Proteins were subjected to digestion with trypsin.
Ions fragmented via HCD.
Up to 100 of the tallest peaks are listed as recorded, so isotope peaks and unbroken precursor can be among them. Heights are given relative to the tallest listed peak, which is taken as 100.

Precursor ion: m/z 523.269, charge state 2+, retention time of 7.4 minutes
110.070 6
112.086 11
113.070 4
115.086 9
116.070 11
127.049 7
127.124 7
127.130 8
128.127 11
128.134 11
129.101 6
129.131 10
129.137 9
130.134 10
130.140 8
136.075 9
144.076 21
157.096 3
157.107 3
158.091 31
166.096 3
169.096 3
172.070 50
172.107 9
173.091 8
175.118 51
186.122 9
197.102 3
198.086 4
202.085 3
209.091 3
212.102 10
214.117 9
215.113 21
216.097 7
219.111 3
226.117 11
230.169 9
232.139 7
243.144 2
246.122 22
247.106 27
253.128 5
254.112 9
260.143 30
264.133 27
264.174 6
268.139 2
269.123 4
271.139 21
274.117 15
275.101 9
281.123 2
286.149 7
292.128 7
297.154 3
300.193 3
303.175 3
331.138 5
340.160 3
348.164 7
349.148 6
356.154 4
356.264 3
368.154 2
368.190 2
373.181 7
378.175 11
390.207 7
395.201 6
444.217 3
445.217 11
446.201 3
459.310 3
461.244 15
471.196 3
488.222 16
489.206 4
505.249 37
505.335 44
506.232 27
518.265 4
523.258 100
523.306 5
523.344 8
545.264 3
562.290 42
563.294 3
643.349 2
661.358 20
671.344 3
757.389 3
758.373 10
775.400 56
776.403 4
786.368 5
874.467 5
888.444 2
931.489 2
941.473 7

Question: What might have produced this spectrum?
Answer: NGVNVTASQR
Match confidence: confident, 99%

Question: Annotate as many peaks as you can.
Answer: 175.118 (y1), 303.175 (y2), 390.207 (y3), 461.244 (y4), 562.290 (y5), 661.358 (y6), 775.400 (y7), 874.467 (y8), 931.489 (y9), 172.070 (b2), 271.139 (b3), 157.107 (y1-H2O), 158.091 (y1-NH3), 286.149 (y2-NH3), 373.181 (y3-NH3), 444.217 (y4-NH3), 545.264 (y5-NH3), 643.349 (y6-H2O), 757.389 (y7-H2O), 758.373 (y7-NH3), 253.128 (b3-H2O), 254.112 (b3-NH3), 368.154 (b4-NH3), 144.076 (a2), 243.144 (a3), 129.101 (int GV-CO), 157.096 (int GV), 173.091 (int TA), 186.122 (int VN-CO), 198.086 (int SQ-H2O), 214.117 (int VN), 216.097 (int SQ), 112.086 (immonium R-NH3), 127.124 (reporter), 127.130 (reporter), 128.127 (reporter), 128.134 (reporter), 129.131 (reporter), 129.137 (reporter), 130.134 (reporter), 130.140 (reporter), 563.294 (y5 iso1), 776.403 (y7 iso1)

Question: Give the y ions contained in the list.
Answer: y1, y2, y3, y4, y5, y6, y7, y8 and y9.

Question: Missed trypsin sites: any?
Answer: No site was missed.

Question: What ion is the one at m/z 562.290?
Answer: The annotation at m/z 562.290 is y5, which stands for the last 5 residues (TASQR), charge 1+.